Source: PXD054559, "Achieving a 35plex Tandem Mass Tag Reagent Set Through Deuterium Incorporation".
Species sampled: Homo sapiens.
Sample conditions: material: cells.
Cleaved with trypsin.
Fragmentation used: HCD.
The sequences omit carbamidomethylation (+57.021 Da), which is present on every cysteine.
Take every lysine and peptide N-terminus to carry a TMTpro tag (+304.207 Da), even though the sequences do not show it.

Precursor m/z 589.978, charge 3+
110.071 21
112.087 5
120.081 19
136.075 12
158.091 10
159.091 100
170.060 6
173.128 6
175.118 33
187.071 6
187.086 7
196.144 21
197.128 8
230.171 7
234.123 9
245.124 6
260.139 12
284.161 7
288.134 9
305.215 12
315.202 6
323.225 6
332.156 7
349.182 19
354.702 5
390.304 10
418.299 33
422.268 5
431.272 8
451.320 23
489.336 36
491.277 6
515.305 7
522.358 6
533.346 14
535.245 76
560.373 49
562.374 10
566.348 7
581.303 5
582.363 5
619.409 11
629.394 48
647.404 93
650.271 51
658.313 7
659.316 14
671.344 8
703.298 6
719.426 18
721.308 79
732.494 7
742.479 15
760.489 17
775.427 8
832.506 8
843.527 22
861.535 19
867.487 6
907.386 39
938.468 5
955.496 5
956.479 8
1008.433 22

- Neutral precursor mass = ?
  Multiplying (m/z − 1.00728) by 3 gives a neutral mass of 1766.912 Da.

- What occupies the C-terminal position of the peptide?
  Arginine, i.e. R.

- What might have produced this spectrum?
  LAASITWADGESSR
Certainty: confident, 99%

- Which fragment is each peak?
  immonium W	159.09
b4	647.40
y7	721.31
y5	535.25
y6	650.27
b3	560.37
b4-H2O	629.39
y8	907.39
b2	489.34
y1	175.12
b1	418.30
b6-H2O	843.53
y9	1008.43
b6	861.54
y3	349.18
b5	760.49
b5-H2O	742.48
internal TW-CO	260.14
intact tag	305.22
a4	619.41
a1	390.30
y1-NH3	158.09
internal TW	288.13
a5	732.49
y3-NH3	332.16
y2-NH3	245.12
y7-H2O	703.30
internal AD	187.07
immonium R-NH3	112.09

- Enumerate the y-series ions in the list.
  y1, y3, y5, y6, y7, y8 and y9.

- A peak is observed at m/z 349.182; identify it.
  The peak at m/z 349.182 is y3: the last 3 residues (SSR), charge 1+.